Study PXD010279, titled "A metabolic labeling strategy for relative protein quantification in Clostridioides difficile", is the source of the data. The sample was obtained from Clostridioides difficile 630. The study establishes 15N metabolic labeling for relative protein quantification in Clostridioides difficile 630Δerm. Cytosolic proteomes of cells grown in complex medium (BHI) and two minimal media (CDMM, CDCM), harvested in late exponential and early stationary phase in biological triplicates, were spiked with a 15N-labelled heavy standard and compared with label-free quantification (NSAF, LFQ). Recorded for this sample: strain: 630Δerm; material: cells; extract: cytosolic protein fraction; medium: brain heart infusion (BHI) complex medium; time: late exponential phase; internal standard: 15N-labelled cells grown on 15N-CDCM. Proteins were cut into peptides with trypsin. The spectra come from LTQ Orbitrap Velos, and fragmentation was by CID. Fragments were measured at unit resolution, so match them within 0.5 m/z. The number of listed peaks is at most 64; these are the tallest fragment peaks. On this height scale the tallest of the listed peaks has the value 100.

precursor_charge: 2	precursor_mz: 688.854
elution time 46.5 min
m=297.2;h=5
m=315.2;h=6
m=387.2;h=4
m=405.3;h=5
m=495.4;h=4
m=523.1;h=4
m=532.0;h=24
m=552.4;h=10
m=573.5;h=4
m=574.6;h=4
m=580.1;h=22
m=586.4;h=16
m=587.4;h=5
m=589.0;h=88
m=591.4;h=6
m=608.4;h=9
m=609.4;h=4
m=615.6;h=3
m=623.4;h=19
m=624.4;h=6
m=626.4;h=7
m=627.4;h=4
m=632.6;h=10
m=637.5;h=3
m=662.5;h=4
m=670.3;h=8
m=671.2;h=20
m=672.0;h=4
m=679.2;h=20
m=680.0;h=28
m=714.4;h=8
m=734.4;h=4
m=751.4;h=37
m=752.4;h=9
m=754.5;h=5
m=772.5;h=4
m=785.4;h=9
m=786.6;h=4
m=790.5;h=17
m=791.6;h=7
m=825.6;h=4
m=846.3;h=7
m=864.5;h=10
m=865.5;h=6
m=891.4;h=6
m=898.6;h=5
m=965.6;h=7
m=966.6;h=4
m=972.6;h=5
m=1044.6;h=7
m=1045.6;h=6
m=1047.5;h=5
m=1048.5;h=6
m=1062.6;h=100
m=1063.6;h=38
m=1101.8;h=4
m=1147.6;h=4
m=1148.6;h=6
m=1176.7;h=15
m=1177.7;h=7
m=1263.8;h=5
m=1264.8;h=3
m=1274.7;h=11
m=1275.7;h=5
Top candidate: ISNPTIQAFEEK - 99%
PTMs: none
Chemical formula: C61H97N15O21
Monoisotopic mass: 1375.6983 Da
Measured neutral mass: 1375.693 Da
Peak annotations: b3-H2O = 297.2, b3 = 315.2, y3-H2O = 387.2, y3 = 405.3, b5-H2O = 495.4, y9++ = 532.0, y4 = 552.4, y10-H2O++ = 580.1, y10++ = 589.0, b6-H2O = 608.4, y5 = 623.4, y5 isotope = 624.4, b6 = 626.4, b6 isotope = 627.4, y11++ = 632.6, precursor-H2O++ = 680.0, y6-NH3 = 734.4, y6 = 751.4, y6 isotope = 752.4, b7 = 754.5, b8 = 825.6, y7 = 864.5, y7 isotope = 865.5, y8 = 965.6, y8 isotope = 966.6, b9 = 972.6, y9-H2O = 1044.6, y9 = 1062.6, y9 isotope = 1063.6, b10 = 1101.8, y10 = 1176.7, y10 isotope = 1177.7, y11 = 1263.8, y11 isotope = 1264.8